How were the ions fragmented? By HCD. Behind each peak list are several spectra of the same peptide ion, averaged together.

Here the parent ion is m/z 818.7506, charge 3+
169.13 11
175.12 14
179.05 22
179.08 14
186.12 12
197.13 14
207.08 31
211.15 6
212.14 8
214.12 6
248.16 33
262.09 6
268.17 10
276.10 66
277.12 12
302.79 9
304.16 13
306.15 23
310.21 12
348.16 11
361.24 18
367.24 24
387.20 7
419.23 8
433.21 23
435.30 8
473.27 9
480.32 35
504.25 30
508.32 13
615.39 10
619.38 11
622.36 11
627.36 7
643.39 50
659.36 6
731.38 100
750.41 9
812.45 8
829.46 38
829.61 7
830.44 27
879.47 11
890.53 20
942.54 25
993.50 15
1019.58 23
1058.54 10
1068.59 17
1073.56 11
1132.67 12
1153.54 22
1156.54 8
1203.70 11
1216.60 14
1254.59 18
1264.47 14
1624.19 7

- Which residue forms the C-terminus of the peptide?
  Residue: lysine (K).

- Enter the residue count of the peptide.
  A total of 20 residues.

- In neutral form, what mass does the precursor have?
  Neutral mass: 2453.230 Da; formula: (m/z − 1.00728) × 3.

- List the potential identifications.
  LPVLYW[Carboxymethyl]LSGLTC[Carbamidomethyl]NEQNFITK (99%)

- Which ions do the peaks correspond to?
  211.15 → b2
248.16 → y2
310.21 → b3
361.24 → y3
508.32 → y4
622.36 → y5
750.41 → y6
812.45 → b6-18
830.44 → b6
879.47 → y7
993.50 → y8
1153.54 → y9
1254.59 → y10

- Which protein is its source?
  S-formylglutathione hydrolase FrmB (frmB, P51025), residues 43 to 62.

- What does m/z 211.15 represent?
  m/z 211.15 is identified as b2, representing the first 2 residues (LP), charge 1+.

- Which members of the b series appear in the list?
  b2, b3 and b6.

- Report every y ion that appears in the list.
  y2, y3, y4, y5, y6, y7, y8, y9 and y10.